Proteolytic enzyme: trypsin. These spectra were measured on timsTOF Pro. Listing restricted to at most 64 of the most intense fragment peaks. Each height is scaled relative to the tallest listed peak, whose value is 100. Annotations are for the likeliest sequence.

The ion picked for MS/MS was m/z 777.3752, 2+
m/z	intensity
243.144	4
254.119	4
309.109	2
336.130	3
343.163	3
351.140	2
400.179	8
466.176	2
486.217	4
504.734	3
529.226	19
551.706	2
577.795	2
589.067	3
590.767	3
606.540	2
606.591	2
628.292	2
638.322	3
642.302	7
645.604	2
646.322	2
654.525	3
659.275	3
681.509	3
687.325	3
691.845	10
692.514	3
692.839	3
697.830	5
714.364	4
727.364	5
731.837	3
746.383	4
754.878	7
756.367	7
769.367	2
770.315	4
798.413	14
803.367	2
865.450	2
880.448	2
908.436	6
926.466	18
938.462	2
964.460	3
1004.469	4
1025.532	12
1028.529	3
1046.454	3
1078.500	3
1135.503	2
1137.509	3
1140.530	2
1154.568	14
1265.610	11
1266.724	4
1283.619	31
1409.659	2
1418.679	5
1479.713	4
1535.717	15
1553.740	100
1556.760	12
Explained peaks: 727.36 [y6], 798.41 [y7], 926.47 [y8], 1025.53 [y9], 1154.57 [y10], 577.80 [y10 2+], 1283.62 [y11], 691.85 [y12 2+], 400.18 [b3], 529.23 [b4], 628.29 [b5], 756.37 [b6], 964.46 [b8], 1078.50 [b9], 1265.61 [y11-H2O], 243.14 [a2], 486.22 [internal EEVQ]
Peptide: (cam)-NVEEVQAHNTIDK, high
Modified residues: carbamidomethylation on the N-terminus; Molecular formula: C64H104N20O25; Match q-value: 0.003; Observed mass: 1552.736 Da